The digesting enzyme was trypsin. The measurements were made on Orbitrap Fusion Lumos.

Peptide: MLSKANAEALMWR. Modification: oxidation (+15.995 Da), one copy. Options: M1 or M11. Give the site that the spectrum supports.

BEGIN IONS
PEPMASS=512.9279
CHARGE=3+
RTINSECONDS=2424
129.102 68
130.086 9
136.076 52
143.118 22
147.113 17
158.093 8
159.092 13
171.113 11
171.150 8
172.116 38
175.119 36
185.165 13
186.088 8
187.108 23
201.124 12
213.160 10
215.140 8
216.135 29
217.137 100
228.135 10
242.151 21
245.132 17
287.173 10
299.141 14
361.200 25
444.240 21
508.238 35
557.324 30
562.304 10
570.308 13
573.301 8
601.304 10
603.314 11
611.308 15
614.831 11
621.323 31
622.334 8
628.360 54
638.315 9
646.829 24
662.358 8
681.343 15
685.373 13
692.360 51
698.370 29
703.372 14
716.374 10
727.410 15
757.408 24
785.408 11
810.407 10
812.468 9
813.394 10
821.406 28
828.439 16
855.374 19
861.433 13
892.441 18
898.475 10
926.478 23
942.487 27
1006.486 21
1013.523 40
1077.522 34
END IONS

Localization to M11 is in line with y3 at 508.238, y5 at 692.360 and y9 at 1077.522; localization to M1 is not. Modification site M11, peptide MLSKANAEALM[+15.9949]WR.

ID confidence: 0.99
Fragment matches: y1-NH3 = 158.093, imm W = 159.092, y1 = 175.119, a2 = 217.137, b2 = 245.132, internal SKA = 287.173, y2 = 361.200, y3-CH4SO = 444.240, y3 = 508.238, y4-CH4SO = 557.324, y10++ = 603.314, y11-CH4SO++ = 614.831, y4 = 621.323, y5-CH4SO = 628.360, y11-NH3++ = 638.315, y11++ = 646.829, y5 = 692.360, b7-H2O = 698.370, y12++ = 703.372, b7 = 716.374, y6-CH4SO = 757.408, y6 = 821.406, y7-CH4SO = 828.439, y7 = 892.441, y8-CH4SO = 942.487, y8 = 1006.486, y9-CH4SO = 1013.523, y9 = 1077.522